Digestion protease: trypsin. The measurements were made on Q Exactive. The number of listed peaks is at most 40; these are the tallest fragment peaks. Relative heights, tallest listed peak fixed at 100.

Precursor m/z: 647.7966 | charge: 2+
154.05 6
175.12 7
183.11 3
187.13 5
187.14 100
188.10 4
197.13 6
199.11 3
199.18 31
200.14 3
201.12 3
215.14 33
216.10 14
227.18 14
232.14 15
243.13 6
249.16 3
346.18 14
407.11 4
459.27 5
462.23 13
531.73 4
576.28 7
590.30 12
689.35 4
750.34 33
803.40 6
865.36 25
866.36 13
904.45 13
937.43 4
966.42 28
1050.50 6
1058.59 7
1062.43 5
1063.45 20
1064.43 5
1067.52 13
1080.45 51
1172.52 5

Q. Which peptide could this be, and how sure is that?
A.
#1 TLNTDC[Carbamidomethyl]MINGR (confident)

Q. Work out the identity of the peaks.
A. 175.12 is y1 | 187.14 is a2 | 188.10 is NT-CO internal | 197.13 is b2-H2O | 215.14 is b2 | 216.10 is NT internal | 232.14 is y2 | 346.18 is y3 | 459.27 is y4 | 531.73 is y9-H2O^2 | 590.30 is y5 | 750.34 is y6 | 865.36 is y7 | 966.42 is y8 | 1062.43 is y9-H2O | 1063.45 is b9 | 1080.45 is y9

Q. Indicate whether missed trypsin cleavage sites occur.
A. Missed sites: 0.

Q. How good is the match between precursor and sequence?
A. The expected m/z is 647.7976, making the error -1.5 ppm.

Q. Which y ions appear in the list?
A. y1, y2, y3, y4, y5, y6, y7, y8 and y9.

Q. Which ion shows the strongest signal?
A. The ion a2 accounts for m/z 187.14: the first 2 residues (TL), charge 1+, minus CO.